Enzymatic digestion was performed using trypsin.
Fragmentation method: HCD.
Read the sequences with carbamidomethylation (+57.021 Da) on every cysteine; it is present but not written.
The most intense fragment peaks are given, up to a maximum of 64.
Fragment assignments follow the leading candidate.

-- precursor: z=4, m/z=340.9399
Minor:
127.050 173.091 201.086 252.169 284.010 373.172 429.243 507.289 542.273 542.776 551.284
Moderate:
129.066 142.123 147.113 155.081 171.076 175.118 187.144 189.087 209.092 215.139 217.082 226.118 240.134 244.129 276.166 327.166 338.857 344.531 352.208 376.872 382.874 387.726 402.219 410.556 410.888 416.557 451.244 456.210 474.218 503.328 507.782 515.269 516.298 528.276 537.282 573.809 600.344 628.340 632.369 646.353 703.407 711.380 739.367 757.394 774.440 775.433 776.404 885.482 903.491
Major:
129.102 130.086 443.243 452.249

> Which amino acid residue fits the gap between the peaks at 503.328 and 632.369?
The difference is 129.041, which corresponds to glutamate (E), residue mass 129.043.

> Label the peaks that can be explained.
* 147.11 = y1 +K
* 503.33 = y4 +RLS
* 252.17 = y4++
* 632.37 = y5 +E
* 703.41 = y6 +A
* 352.21 = y6++
* 774.44 = y7 +A
* 387.73 = y7++
* 903.49 = y8 +E
* 452.25 = y8++
* 516.30 = y9++ +K
* 344.53 = y9+++
* 573.81 = y10++ +D
* 382.87 = y10+++
* 416.56 = y11+++ +T
* 215.14 = b2 +IT
* 129.10 = y1-H2O
* 130.09 = y1-NH3
* 885.48 = y8-H2O
* 443.24 = y8-H2O++
* 507.29 = y9-H2O++
* 507.78 = y9-NH3++
* 187.14 = a2
* 173.09 = EA-CO internal
* 189.09 = TD-CO internal
* 201.09 = EA internal
* 217.08 = TD internal
* 244.13 = DK internal
* 373.17 = DKE internal
* 474.22 = TDKE internal

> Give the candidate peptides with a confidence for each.
ITDKEAAERLSK - 0.99

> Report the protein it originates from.
Regulation of nuclear pre-mRNA domain-containing protein 1B (RPRD1B, Q9NQG5), residues 217 to 228.

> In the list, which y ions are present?
y1, y4, y5, y6, y7, y8, y9, y10 and y11.

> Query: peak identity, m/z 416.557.
mz=416.557; ion=y11+++; description=the last 11 residues (TDKEAAERLSK), charge 3+